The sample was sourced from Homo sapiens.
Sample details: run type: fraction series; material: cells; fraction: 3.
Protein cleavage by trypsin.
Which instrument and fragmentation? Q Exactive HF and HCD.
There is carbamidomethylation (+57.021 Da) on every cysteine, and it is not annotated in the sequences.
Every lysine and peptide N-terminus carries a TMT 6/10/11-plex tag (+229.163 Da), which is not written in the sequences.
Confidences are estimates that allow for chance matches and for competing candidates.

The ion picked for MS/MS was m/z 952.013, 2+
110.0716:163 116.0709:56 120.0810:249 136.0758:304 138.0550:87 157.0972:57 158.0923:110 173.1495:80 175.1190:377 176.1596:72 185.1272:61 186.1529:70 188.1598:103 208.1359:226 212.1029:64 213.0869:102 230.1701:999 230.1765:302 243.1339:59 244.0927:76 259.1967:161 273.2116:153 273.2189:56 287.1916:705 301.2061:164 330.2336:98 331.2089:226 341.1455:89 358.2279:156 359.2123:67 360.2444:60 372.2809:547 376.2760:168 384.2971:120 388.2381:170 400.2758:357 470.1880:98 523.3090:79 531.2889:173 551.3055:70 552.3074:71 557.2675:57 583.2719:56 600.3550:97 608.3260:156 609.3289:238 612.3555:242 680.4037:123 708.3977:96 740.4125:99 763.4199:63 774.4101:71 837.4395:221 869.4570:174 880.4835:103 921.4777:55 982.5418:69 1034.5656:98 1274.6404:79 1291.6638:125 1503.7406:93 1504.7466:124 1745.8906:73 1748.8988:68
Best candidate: GLPDQELFSLNEGVR
Chance of being right: 99%
Mods: only the fixed ones
Molecular formula: C81[13C]4H136N21[15N]O27
Backbone bonds with an ion: 9 of 14
Species: Homo sapiens
Precursor neutral mass: 1902.011 Da
Stretches of unproven order: P3-D4, S9-E12, G13-V14
What each peak is: 230.1701 -> cleaved tag; 287.1916 -> b1; 372.2809 -> a2; 175.1190 -> y1; 400.2758 -> b2; 120.0810 -> imm(F); 612.3555 -> b4; 331.2089 -> y3; 869.4570 -> b6; 259.1967 -> a1; 1291.6638 -> y11; 1504.7466 -> y13 13C; 158.0923 -> y1-NH3; 740.4125 -> b5; 1034.5656 -> y9; 470.1880 -> internal PDQE; 1503.7406 -> y13; 341.1455 -> internal PDQ; 1274.6404 -> y11-NH3; 774.4101 -> y7; 982.5418 -> b7; 557.2675 -> y5-NH3; 583.2719 -> internal PDQEL; 921.4777 -> y8